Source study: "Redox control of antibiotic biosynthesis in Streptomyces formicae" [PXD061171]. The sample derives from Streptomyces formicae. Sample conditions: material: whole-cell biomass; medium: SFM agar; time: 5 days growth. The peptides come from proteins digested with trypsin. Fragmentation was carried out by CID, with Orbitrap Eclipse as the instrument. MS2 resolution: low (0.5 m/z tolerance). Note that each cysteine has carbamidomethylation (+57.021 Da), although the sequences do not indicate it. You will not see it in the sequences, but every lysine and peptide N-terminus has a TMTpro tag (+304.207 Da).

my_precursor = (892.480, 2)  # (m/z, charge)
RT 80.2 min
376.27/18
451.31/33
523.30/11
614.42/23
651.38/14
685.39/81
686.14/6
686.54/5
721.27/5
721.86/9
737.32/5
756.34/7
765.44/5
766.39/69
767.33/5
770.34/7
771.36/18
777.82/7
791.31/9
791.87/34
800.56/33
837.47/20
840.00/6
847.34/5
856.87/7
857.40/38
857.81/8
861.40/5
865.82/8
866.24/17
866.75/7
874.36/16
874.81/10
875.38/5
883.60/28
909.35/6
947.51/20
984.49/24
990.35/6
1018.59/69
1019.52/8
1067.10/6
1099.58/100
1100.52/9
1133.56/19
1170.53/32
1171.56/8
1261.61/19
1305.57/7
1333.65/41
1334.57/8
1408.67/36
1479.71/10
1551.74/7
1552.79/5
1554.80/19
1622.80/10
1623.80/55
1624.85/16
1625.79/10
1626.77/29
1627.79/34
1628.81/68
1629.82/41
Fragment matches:
  451.31 y1 +K
  614.42 y2 +Y
  685.39 y3 +A
  800.56 y4 +D
  947.51 y5 +F
  1018.59 y6 +A
  1133.56 y7 +D
  1261.61 y8 +Q
  1408.67 y9 +F
  376.27 b1 +A
  523.30 b2 +F
  651.38 b3 +Q
  766.39 b4 +D
  837.47 b5 +A
  984.49 b6 +F
  1099.58 b7 +D
  1170.53 b8 +A
  1333.65 b9 +Y
  1305.57 a9
  883.60 prec-H2O^2
  767.33 b4 M+1
  1019.52 y6 M+1
  1100.52 b7 M+1
  1171.56 b8 M+1
  1334.57 b9 M+1
Candidates:
1. AFQDAFDAYK (very strong)
Modifications: only the fixed ones
Calculated mass: 1782.9438 Da
Share of listed intensity explained: 56%
Bond coverage: 9 of 9
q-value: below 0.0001
Protein: Putative ABC transporter solute-binding protein (KY5_0887c, A0A291Q342)
Neutral mass: 1782.945 Da
Residues whose order the peaks leave open: none